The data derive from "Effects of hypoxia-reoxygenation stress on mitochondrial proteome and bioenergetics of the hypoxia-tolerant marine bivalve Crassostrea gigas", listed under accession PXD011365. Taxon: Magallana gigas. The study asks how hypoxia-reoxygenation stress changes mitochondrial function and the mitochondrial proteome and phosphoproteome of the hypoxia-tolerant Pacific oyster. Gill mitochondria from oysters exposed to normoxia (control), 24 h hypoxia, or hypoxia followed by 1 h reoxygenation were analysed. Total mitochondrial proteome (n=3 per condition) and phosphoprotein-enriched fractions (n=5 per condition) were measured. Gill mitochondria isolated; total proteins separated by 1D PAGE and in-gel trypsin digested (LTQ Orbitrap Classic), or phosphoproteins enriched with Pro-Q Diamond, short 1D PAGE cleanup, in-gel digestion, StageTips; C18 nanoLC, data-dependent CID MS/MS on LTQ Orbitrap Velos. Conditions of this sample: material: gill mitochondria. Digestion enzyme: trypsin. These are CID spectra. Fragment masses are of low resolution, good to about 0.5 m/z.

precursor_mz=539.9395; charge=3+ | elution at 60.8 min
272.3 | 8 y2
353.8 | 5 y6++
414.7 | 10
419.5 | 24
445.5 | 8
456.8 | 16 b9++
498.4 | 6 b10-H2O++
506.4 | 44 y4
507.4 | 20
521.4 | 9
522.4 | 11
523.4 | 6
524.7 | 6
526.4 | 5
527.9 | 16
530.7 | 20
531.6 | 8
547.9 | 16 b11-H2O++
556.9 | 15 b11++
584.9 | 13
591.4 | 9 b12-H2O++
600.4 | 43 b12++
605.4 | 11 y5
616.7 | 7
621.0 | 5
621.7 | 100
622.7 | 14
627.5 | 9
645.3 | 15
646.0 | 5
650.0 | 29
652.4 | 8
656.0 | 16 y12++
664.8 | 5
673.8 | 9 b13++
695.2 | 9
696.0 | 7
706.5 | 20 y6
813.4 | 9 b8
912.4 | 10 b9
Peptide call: HIGDEFGGVTVSFPR (confidence 99%)
Formula: C73H108N20O22
Monoisotopic mass: 1616.7947 Da
Mass error: +1.2 ppm
Matched intensity: 39%
Bond coverage: 7 of 14
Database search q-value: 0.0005
Measured neutral mass: 1616.797 Da
Stretches of unproven order: H1-G3, D4-G8, P14-R15